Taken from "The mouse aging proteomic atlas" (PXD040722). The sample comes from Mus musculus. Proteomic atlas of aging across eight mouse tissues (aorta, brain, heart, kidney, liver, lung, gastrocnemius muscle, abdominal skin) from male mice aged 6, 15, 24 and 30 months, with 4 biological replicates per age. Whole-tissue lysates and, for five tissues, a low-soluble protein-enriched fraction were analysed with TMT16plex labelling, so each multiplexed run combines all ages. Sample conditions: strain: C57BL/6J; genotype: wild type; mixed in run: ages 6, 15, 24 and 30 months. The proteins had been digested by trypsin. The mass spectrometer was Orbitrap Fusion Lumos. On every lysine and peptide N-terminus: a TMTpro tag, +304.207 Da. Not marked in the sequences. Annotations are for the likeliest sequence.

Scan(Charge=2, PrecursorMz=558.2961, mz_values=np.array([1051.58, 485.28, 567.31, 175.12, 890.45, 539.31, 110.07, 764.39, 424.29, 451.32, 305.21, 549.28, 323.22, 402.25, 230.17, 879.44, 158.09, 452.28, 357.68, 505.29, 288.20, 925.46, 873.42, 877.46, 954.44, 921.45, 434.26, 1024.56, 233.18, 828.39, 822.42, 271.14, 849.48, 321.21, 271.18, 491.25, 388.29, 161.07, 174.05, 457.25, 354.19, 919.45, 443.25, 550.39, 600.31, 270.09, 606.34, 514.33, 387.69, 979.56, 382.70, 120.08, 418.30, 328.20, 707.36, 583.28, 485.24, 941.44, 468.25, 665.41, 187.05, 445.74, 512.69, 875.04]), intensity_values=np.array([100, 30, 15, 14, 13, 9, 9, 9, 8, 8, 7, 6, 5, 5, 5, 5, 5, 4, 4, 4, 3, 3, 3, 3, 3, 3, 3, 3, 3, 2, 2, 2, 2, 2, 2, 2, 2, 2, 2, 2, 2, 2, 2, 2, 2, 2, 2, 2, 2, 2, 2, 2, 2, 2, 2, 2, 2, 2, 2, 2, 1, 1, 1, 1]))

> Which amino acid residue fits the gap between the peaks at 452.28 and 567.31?
With a residue mass of 115.03, aspartate (D) matches the gap of 115.03.

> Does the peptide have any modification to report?
Yes, the following: oxidation on M3.

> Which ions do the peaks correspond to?
175.12 = y1+, 288.20 = y2+, 402.25 = y4+, 549.28 = y5+, 452.28 = b1+, 567.31 = b2+, 828.39 = b5+, 158.09 = y1-NH3+, 271.18 = y2-NH3+, 328.20 = y3-NH3+, 485.28 = y5-CH4SO+, 600.31 = y6-CH4SO+, 707.36 = b4-CH4SO+, 764.39 = b5-CH4SO+, 424.29 = a1+, 539.31 = a2+, 120.08 = Imm-F, 305.21 = tag ion

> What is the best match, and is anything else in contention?
FDM(+15.99)GGLR
Confidence: 0.99
Next best: -

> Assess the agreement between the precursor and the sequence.
Calc. m/z 558.2956, error +1.0 ppm.

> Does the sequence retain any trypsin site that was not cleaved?
The peptide contains none.

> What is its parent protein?
TNF receptor-associated factor 6 (Traf6, P70196), residues 511 to 517.

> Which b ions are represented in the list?
b1, b2 and b5.